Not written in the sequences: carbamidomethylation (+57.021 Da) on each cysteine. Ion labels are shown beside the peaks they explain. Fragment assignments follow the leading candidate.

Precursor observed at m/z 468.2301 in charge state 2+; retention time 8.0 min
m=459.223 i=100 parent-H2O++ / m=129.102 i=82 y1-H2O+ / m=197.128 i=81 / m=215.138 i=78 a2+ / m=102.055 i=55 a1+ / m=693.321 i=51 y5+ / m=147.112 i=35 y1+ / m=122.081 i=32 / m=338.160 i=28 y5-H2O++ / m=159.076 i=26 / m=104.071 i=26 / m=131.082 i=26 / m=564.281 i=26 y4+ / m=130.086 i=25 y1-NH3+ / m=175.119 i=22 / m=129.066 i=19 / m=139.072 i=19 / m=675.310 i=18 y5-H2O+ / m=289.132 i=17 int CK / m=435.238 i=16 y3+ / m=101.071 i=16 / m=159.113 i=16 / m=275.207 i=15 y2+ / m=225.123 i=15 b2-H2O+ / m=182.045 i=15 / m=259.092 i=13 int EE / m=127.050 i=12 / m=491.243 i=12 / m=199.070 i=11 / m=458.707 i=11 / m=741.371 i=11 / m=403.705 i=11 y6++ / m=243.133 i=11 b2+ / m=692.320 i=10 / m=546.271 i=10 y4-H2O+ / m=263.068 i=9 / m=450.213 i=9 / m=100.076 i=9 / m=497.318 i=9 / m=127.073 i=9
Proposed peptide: EIEECKK, probability 0.99
Modifications: only the fixed ones
Chemical formula: C38H66N10O15S
Calculated monoisotopic mass: 934.4430 Da
Precursor error: +2.8 ppm
Share of listed intensity explained: 60%
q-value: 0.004
Measured neutral mass: 934.446 Da

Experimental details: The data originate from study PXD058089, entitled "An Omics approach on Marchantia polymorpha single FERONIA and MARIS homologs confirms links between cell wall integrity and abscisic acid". Species: Marchantia polymorpha. Sample conditions: run type: fraction series; material: thallus with rhizoids; pooled conditions: Tak-1, Tak-2, Mpfer-1, Mpmri-1; extract: strong cation exchange fractionation; fraction: SCX fraction 6. The proteins had been digested by trypsin. Instrument and fragmentation method: Q Exactive Plus, HCD.